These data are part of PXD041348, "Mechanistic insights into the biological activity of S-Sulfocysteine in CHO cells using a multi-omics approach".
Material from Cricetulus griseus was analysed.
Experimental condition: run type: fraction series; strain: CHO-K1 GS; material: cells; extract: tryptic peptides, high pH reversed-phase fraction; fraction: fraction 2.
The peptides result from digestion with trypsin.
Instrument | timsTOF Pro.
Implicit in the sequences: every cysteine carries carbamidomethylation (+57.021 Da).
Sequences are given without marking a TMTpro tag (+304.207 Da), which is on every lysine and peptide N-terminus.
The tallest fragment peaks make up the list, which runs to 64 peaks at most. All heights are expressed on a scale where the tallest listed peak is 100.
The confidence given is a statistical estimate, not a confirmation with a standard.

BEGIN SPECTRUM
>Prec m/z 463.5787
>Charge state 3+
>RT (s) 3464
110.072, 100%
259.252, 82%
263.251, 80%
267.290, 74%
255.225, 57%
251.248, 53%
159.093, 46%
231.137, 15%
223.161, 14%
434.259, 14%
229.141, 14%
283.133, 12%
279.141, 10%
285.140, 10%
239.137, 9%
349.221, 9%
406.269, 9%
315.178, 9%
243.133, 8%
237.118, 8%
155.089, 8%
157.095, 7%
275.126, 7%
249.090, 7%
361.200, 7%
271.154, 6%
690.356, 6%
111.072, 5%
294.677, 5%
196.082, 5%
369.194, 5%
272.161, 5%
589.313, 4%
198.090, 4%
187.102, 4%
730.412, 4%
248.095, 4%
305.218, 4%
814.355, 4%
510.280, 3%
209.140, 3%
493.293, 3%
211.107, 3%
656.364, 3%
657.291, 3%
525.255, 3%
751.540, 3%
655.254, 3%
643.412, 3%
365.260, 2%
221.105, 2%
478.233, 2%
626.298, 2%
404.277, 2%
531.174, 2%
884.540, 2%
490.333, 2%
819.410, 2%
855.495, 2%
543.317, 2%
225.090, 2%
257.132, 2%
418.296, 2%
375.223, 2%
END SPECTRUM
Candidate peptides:
#1 EHQTLDWR 0.90
Theoretical neutral mass: 1387.7169 Da | Precursor mass error: -1.9 ppm | Share of listed intensity explained: 24% | Bond coverage: 4 of 7 | Observed mass: 1387.714 Da | Stretches of unproven order: H2-Q3, L5-D6, W7-R8
Ion assignments: immonium H (110.072) | immonium W (159.093) | intact tag (305.218) | y(2) (361.200) | a(1) (406.269) | b(1) (434.259) | a(2) (543.317) | y(4) (589.313) | y(5) (690.356)